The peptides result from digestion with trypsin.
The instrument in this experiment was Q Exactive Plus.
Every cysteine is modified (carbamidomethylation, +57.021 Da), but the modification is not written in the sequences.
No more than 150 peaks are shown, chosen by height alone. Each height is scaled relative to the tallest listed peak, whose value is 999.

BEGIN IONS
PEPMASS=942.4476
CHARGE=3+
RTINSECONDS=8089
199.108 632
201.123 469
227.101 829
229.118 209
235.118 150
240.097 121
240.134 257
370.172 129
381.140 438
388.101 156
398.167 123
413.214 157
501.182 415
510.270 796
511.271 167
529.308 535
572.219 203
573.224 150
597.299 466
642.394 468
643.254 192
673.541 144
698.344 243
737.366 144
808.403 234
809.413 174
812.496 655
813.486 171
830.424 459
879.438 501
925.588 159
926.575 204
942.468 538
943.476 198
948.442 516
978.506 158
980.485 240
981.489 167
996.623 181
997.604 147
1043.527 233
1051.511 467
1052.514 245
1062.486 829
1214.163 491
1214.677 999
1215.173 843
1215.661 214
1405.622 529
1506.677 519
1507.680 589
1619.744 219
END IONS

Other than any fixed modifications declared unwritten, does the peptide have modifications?
No reportable modification.

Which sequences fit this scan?
VEKDSTGLVNYLTDDLNSYTSPHEK
Confidence: 0.90

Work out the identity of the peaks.
y3 at 413.21; y4 at 510.27; y5 at 597.30; y6 at 698.34; y8 at 948.44; y9 at 1062.49; y12 at 1405.62; y13 at 1506.68; y14 at 1619.74; b2 at 229.12; b8 at 830.42; b10 at 1043.53; a2 at 201.12; y4 13C at 511.27; y13 13C at 1507.68